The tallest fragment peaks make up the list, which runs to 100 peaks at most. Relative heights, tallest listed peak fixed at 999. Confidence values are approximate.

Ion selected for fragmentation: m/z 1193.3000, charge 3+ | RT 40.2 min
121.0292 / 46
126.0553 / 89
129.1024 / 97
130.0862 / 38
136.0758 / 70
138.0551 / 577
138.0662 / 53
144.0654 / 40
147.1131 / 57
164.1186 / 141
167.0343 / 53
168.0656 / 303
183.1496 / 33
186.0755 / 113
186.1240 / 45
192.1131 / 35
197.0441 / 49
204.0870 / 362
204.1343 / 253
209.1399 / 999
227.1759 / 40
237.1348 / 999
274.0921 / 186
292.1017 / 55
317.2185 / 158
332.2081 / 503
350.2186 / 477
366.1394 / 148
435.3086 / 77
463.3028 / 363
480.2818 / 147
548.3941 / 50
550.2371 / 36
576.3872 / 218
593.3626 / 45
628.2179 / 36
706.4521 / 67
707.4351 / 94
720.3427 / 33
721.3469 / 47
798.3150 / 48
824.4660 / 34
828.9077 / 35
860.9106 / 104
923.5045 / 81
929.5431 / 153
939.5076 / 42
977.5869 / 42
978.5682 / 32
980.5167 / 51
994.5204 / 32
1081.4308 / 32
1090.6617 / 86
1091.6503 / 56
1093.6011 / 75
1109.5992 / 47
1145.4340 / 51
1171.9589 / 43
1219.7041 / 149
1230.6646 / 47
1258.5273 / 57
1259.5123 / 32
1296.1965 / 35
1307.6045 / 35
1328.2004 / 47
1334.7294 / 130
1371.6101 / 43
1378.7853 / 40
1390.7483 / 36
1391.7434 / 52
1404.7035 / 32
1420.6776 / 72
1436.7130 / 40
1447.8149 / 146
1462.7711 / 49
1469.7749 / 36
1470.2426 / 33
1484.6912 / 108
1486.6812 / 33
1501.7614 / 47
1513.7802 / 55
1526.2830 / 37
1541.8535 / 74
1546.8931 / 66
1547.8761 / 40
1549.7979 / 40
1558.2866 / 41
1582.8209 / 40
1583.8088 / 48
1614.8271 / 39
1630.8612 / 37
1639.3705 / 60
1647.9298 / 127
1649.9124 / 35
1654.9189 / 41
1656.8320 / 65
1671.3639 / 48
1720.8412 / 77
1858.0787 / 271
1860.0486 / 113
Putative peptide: HVIILMTDGLHNM(ox)GGDPITVIDEIRDLLYIGK (prob. 99%)
Mods: oxidation on M13 | Elemental formula: C159H261N41O48S2 | Precursor mass error: +2.7 ppm | Bond coverage: 23 of 31 | Measured neutral mass: 3576.878 Da
Fragment annotation: b2 237.1348, a2 209.1399, b3-18 332.2081, b3 350.2186, b4 463.3028, y16 1858.0787, y2 204.1343, b5 576.3872, y3 317.2185, y16(2+) 929.5431, y10 1219.7041, y4 480.2818, y12 1447.8149, y11 1334.7294, y14 1647.9298, b16(2+) 860.9106, y1-18 129.1024, b6 707.4351, y9 1090.6617, b8 923.5045, b16 1720.8412, a4 435.3086, b10 1093.6011, imm(Y) 136.0758, y6 706.4521, y13 1546.8931, y30-64(2+) 1639.3705, y1 147.1131, b9 980.5167, a5 548.3941, y30(2+) 1671.3639, b11 1230.6646, y24(2+) 1328.2004, y27(2+) 1501.7614, y2-18 186.1240, y5 593.3626, parent-64(3+) 1171.9589, y8 977.5869, y28(2+) 1558.2866, int(II) 227.1759, b28(2+) 1549.7979, b26(2+) 1436.7130, y29(2+) 1614.8271, y1-17 130.0862, y24-64(2+) 1296.1965, y14(2+) 824.4660

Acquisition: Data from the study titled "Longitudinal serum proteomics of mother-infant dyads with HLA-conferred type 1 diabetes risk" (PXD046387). The material is from Homo sapiens. Sample details: material: serum; clinical group: HLA-conferred type 1 diabetes risk. The protease here was trypsin. Instrument: Q Exactive HF; fragmentation: HCD.